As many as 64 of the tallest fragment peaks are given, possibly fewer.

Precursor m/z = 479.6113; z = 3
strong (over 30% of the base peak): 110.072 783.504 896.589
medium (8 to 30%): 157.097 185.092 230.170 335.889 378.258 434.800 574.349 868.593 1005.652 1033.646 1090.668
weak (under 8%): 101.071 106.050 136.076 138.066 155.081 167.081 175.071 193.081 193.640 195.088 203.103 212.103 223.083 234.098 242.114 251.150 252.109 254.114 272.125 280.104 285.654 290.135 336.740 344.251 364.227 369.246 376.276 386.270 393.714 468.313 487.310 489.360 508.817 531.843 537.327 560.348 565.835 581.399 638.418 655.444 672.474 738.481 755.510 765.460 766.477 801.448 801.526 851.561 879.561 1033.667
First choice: [TMT6plex]-RVLGQLHGGPSS - secure
Modified residues: a TMT 6/10/11-plex tag on the N-terminus | Intensity explained: 74%
Peak labels:
101.071: immonium Q
106.050: y(1)
110.072: immonium H
155.081: GP internal
157.097: PS-CO internal
167.081: PS-H2O internal
175.071: y(2)-H2O
185.092: PS internal
193.081: y(2)
193.640: b(1)++
195.088: HG internal
212.103: GGP internal
230.170: whole tag
242.114: GPS internal
251.150: LH internal
252.109: HGG internal
272.125: y(3)-H2O
290.135: y(3)
386.270: b(1)
468.313: b(2)-NH3
508.817: b(7)-NH3++
537.327: b(8)-NH3++
565.835: b(9)-NH3++
574.349: b(9)++
581.399: b(3)-NH3
638.418: b(4)-NH3
655.444: b(4)
755.510: a(5)
766.477: b(5)-NH3
783.504: b(5)
868.593: a(6)
879.561: b(6)-NH3
896.589: b(6)
1005.652: a(7)
1033.646: b(7)
1090.668: b(8)

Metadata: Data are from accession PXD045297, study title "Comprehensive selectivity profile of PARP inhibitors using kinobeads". The sample was taken from Homo sapiens. Experimental condition: material: lysate mix of HEK293, K-562, HepG2 cells and placenta; method: kinobeads pull-down, TMT labelled. Protease for the digest: trypsin.